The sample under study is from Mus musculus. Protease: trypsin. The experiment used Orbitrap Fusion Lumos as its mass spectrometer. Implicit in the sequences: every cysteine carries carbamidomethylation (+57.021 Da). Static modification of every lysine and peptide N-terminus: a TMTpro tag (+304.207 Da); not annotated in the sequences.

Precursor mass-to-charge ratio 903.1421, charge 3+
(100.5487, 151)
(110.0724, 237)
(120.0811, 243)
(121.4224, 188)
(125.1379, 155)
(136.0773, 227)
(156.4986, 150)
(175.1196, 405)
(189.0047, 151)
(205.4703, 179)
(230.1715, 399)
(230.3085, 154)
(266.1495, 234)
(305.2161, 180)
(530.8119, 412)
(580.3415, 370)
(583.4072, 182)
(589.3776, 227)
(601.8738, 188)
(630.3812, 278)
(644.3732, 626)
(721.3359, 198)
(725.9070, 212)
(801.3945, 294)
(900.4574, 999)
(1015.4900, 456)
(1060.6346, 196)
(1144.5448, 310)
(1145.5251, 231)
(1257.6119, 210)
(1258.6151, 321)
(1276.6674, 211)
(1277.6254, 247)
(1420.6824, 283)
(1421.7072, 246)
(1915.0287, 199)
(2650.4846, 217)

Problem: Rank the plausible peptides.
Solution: KYCVQYLEDVGSFAYTR, secure

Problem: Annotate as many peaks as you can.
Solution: 900.4574 y8 | 644.3732 b5++ | 1015.4900 y9 | 530.8119 b3++ | 175.1196 y1 | 580.3415 b4++ | 1258.6151 y11 13C | 1144.5448 y10 | 801.3945 y7 | 1420.6824 y12 | 120.0811 imm(F) | 136.0773 imm(Y) | 725.9070 b6++ | 1257.6119 y11 | 305.2161 cleaved tag

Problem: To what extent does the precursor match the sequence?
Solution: A theoretical m/z of 903.1397 puts the error at +2.7 ppm.